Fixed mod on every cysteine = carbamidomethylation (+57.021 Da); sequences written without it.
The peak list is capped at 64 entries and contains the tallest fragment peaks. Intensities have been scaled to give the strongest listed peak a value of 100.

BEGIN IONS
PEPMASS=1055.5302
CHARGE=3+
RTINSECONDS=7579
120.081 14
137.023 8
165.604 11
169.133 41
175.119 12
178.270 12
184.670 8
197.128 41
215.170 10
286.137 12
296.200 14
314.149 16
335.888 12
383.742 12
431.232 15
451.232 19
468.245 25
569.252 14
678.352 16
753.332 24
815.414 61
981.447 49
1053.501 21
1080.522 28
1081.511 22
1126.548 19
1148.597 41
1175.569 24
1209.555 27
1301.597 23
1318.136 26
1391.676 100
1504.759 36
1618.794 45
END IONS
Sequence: FSPVVGDIVEFEVQNINEGYIHQVFER (90%)
Chemical formula: C145H214N36O44
Monoisotopic mass: 3163.5615 Da
Error: +2.3 ppm
Intensity explained: 63%
Bond coverage: 10 of 26
Protein's organism: Staphylococcus aureus
Interpreted peaks:
| m/z | ion |
|---|---|
| 1391.676 | y11 |
| 815.414 | b8 |
| 1618.794 | y13 |
| 197.128 | PV internal |
| 169.133 | PV-CO internal |
| 1148.597 | y9 |
| 1504.759 | y12 |
| 1318.136 | y22^2 |
| 468.245 | PVVGD internal |
| 1175.569 | y19^2 |
| 451.232 | y3 |
| 314.149 | b3-H2O |
| 678.352 | y5 |
| 431.232 | b4 |
| 120.081 | imm. F |
| 286.137 | GDI internal |
| 175.119 | y1 |

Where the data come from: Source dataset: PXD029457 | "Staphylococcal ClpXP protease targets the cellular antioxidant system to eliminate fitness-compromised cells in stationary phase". Material from Staphylococcus aureus was analysed. The study asks how Staphylococcus aureus maintains population fitness in stationary phase after growth with excess glucose, proposing that acetate-induced protein damage triggers ClpXP-dependent cell death by degrading antioxidant capacity. Proteomes of a clpP mutant and wild type were compared in stationary phase, with three biological replicates per group. Digestion was done with trypsin. Acquisition instrument: Orbitrap Fusion Lumos.